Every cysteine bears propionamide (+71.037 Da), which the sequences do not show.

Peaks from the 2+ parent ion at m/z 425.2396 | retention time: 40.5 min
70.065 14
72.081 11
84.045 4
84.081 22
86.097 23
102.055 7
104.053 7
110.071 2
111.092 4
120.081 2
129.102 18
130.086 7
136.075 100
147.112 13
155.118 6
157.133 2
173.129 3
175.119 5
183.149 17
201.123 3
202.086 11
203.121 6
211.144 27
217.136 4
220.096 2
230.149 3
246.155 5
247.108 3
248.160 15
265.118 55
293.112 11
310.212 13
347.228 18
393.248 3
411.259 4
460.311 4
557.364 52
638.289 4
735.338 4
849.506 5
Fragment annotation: 147.112 (y(1) +K), 248.160 (y(2) +T), 347.228 (y(3) +V), 460.311 (y(4) +I), 557.364 (y(5) +P), 293.112 (b(2) +YE), 129.102 (y(1)-H2O), 130.086 (y(1)-NH3), 230.149 (y(2)-H2O), 265.118 (a(2)), 173.129 (int VT-CO), 183.149 (int PI-CO), 201.123 (int VT), 211.144 (int PI), 310.212 (int PIV), 411.259 (int PIVT), 70.065 (immonium P), 72.081 (immonium V), 84.045 (immonium E-H2O), 84.081 (immonium K-NH3), 86.097 (immonium L/I), 102.055 (immonium E), 136.075 (immonium Y)
Peptide matches: {"YEPIVTK": "confident, 99%"}
Mods: none
Bonds covered: 5 of 6
Precursor neutral mass: 848.465 Da

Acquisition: Sample organism: Homo sapiens. Proteins were subjected to digestion with trypsin. Mass spectrometer used: Q Exactive.